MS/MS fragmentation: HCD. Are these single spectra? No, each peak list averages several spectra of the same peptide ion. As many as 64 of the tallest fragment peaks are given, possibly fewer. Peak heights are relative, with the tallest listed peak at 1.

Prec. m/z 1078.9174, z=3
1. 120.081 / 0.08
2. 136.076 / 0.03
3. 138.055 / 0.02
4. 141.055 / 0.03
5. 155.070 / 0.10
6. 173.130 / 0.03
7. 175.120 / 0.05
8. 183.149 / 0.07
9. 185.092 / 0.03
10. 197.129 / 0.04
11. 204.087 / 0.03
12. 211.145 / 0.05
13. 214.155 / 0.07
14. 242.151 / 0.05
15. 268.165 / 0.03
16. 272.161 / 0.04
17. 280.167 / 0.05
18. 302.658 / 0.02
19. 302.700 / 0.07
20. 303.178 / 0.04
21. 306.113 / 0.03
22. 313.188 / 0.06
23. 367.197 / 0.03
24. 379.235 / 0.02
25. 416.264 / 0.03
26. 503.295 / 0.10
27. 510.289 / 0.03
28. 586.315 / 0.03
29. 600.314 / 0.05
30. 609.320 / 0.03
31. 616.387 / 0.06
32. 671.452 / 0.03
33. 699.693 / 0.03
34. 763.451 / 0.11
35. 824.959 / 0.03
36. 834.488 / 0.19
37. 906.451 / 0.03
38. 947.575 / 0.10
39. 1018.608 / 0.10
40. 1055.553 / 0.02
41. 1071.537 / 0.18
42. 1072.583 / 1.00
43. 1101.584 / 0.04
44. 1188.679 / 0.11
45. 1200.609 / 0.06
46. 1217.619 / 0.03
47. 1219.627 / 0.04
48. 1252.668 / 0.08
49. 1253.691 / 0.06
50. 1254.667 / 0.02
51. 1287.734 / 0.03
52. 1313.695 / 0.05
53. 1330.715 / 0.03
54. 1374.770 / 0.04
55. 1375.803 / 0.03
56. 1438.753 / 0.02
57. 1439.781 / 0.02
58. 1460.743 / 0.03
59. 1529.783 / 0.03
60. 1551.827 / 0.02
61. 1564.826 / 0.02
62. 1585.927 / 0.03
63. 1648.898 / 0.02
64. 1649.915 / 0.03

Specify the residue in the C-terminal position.
Residue: arginine (R).

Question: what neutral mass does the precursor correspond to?
The m/z less the proton mass (1.00728), all multiplied by 3, is 3233.730 Da.

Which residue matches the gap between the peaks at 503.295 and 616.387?
The residue matching the gap of 113.092 is leucine or isoleucine (L/I), residue mass 113.084.

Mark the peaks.
834.488: y8, 1188.679: y12-CH4SO, 763.451: y7, 947.575: y9, 1018.608: y10, 503.295: y5, 1252.668: y12, 120.081: F immonium, 214.155: a2, 616.387: y6, 1253.691: y12 M+1, 313.188: b3, 242.151: b2, 175.120: y1, 1374.770: y14-CH4SO, 303.178: y3, 416.264: y4, 306.113: internal SM[Oxidation]A, 1287.734: y13-CH4SO, 1649.915: y16 M+1, 824.959: y16²⁺, 1648.898: y16, 1438.753: y14

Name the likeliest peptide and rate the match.
QLALKDPNKNVMFSPLSVSM[Oxidation]ALAFLSLGAR (0.98)

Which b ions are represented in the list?
b2 and b3.

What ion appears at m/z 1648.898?
Ion: y16. m/z: 1648.898. Corresponds to the last 16 residues (PLSVSMALAFLSLGAR), charge 1+.

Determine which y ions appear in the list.
y1, y3, y4, y5, y6, y7, y8, y9, y10, y12, y14 and y16.